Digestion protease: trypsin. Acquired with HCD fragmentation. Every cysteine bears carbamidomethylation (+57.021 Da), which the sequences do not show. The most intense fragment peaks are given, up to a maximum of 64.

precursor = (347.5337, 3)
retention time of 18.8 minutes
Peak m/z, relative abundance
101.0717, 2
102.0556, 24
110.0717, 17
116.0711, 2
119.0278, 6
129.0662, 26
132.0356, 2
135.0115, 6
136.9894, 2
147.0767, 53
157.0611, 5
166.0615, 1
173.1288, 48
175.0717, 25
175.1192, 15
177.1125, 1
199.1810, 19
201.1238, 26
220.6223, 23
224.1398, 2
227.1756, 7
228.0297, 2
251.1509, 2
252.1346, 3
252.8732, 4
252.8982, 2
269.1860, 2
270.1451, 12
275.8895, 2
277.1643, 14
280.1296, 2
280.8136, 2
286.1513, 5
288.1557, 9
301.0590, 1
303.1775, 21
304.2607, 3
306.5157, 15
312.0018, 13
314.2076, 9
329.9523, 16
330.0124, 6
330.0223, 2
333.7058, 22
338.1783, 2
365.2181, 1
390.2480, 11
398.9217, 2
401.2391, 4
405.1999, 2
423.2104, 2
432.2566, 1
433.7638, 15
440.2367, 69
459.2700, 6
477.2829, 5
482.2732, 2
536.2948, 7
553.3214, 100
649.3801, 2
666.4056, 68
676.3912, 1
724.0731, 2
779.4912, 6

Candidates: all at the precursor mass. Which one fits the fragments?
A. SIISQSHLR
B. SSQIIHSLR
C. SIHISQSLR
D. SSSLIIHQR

Answer: D (SSSLIIHQR).

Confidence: very strong, 99%
Peaks accounted for:
101.0717: imm(Q)
110.0717: imm(H)
147.0767: a2
157.0611: b2-H2O
173.1288: int(SL-CO)
175.0717: b2
175.1192: y1
199.1810: int(LI-CO)
201.1238: int(SL)
220.6223: y3++
227.1756: int(LI)
251.1509: int(IH)
270.1451: int(SSL-H2O)
277.1643: y4++
286.1513: y2-NH3
288.1557: int(SSL)
303.1775: y2
314.2076: int(SLI)
333.7058: y5++
390.2480: y6++
401.2391: int(SSLI)
423.2104: y3-NH3
433.7638: y7++
440.2367: y3
477.2829: y8++
536.2948: y4-NH3
553.3214: y4
649.3801: y5-NH3
666.4056: y5
779.4912: y6